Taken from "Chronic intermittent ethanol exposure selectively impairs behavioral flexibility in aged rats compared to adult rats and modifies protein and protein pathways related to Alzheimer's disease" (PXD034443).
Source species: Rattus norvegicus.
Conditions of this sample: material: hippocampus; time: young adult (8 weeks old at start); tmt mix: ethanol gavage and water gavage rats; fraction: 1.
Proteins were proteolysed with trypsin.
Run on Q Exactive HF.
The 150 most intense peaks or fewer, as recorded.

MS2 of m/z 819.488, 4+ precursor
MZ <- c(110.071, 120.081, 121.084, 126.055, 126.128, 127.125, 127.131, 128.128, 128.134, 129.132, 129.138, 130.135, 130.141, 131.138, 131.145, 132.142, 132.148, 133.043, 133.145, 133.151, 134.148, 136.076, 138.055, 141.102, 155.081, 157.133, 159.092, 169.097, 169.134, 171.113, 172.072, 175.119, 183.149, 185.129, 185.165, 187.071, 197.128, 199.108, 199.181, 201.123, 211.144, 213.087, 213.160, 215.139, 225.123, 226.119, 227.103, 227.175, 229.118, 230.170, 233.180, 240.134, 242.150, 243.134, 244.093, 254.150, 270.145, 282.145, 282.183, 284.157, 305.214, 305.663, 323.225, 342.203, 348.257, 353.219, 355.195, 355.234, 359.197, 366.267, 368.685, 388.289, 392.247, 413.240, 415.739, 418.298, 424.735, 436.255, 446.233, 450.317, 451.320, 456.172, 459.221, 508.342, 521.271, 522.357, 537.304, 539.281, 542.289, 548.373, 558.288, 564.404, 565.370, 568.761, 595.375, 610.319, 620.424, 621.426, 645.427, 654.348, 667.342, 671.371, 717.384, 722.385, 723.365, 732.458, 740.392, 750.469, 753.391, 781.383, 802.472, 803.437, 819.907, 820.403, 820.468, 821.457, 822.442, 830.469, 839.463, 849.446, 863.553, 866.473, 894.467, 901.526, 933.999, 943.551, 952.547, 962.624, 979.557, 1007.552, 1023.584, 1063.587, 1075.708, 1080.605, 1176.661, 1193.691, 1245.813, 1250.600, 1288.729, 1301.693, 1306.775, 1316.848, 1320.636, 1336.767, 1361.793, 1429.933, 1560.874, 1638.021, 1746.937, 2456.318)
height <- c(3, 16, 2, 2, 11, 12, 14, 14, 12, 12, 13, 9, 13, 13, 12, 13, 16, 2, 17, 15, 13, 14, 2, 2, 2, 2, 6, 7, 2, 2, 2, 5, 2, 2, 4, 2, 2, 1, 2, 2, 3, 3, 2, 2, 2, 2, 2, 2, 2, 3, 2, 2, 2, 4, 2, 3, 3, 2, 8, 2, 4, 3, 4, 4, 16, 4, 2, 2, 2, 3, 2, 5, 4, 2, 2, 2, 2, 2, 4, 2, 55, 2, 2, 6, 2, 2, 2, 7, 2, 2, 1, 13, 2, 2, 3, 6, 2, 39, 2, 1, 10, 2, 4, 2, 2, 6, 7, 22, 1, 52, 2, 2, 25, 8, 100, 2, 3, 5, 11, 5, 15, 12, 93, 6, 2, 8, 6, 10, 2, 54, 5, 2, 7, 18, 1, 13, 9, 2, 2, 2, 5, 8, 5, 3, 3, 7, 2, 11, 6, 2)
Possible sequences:
#1 (+304.21)-SM(+15.99)AGNIIPAIATTNAVIAGLIVLEGLK(+304.21) [0.99]
PTMs: a TMTpro tag on the N-terminus, oxidation on M2 and a TMTpro tag on K27
Molecular formula: C135[13C]14H258N32[15N]4O42S
Theoretical neutral mass: 3273.9231 Da
Cleavages seen: 19 of 26
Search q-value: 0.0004
From protein: SUMO-activating enzyme subunit 2 (Uba2, B1WC32)
Location: 377-403
Protein's organism: Rattus norvegicus
Precursor neutral mass: 3273.923 Da
Order taken from the database: P8-I10, A11-A15, G19-L20
Fragment matches:
reporter: 126.128
reporter: 127.125
reporter: 127.131
reporter: 128.128
reporter: 128.134
reporter: 129.132
reporter: 129.138
reporter: 130.135
reporter: 130.141
reporter: 131.138
reporter: 131.145
reporter: 132.142
reporter: 132.148
reporter: 133.145
reporter: 133.151
reporter: 134.148
int. PA-CO: 141.102
int. AI-CO: 157.133
int. PA: 169.097
int. AV: 171.113
int. GN: 172.072
int. IP-CO: 183.149
int. AI: 185.129
int. VI-CO: 185.165
int. EG: 187.071
int. II-CO: 199.181
int. IP: 211.144
int. VI: 213.160
int. LE-CO: 215.139
int. LE-H2O: 225.123
int. II: 227.175
int. IAG: 242.150
int. LE: 243.134
int. IPA: 282.183
cleaved tag: 305.214
int. VLE: 342.203
int. PAIA: 353.219
int. AVIA: 355.234
b1+: 392.247
int. LEGL: 413.240
y1+: 451.320
b2-H2O+: 521.271
b2+: 539.281
y2+: 564.404
b3+: 610.319
y3+: 621.426
b4+: 667.342
b5-CH4SO+: 717.384
y4-H2O+: 732.458
y4+: 750.469
a5+: 753.391
b5+: 781.383
b6-CH4SO+: 830.469
y5+: 863.553
a6+: 866.473
b6+: 894.467
b7-CH4SO+: 943.551
y6+: 962.624
a7+: 979.557
b7+: 1007.552
y7+: 1075.708
y9+: 1245.813
b10+: 1288.729
y10+: 1316.848
y11+: 1429.933
b15+: 1746.937